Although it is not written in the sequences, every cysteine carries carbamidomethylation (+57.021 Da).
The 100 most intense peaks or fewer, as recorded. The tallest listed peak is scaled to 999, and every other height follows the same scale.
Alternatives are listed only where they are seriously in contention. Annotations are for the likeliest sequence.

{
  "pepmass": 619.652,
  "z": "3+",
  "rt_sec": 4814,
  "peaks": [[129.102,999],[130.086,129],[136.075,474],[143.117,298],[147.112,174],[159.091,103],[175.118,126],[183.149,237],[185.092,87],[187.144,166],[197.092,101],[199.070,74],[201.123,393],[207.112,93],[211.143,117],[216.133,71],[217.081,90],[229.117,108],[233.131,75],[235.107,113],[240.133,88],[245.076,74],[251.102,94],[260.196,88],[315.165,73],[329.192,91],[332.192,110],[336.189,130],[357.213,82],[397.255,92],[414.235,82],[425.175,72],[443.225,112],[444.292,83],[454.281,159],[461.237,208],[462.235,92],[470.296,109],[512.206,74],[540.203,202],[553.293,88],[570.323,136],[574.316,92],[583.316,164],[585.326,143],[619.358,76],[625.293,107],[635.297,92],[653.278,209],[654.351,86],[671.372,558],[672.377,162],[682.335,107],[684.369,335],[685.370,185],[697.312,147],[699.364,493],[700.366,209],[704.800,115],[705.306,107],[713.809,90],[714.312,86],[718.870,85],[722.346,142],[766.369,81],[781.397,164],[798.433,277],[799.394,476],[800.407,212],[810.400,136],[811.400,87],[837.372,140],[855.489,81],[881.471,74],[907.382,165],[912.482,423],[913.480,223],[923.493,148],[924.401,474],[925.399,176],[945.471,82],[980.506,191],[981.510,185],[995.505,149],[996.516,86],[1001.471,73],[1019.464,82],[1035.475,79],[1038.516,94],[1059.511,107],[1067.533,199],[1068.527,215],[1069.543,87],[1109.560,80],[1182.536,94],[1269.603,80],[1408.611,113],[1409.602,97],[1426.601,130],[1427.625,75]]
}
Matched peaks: 147.112 is y1, 260.196 is y2, 397.255 is y3, 454.281 is y4, 583.316 is y5, 684.369 is y6, 799.394 is y7, 912.482 is y8, 1059.511 is y9, 229.117 is b2, 357.213 is b3, 470.296 is b4, 585.326 is b5, 699.364 is b6, 798.433 is b7, 945.471 is b8, 129.102 is y1-H2O, 130.086 is y1-NH3, 682.335 is b6-NH3, 781.397 is b7-NH3, 881.471 is b8-CH4SO, 201.123 is a2, 671.372 is a6, 425.175 is int TEGH, 672.377 is a6 M+1, 685.370 is y6 M+1, 700.366 is b6 M+1, 913.480 is y8 M+1
Rank 1: DLKLDNVM[Oxidation]LDTEGHIK (confidence 99%)
Molecular formula: C79H133N21O28S
Monoisotopic mass: 1855.9350 Da
Matched intensity: 42%
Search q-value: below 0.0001
Source protein: protein kinase C (MEDL_52738, A0A8S3U3G8)
Species: Mytilus edulis
Precursor neutral mass: 1855.934 Da

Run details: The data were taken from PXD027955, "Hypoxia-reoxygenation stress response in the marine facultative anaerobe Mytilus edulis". Origin (species): Mytilus edulis. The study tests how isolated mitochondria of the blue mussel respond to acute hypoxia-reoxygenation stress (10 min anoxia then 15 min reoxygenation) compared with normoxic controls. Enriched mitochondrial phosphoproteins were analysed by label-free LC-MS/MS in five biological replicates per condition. The digesting enzyme was trypsin. The experiment used Q Exactive as its mass spectrometer.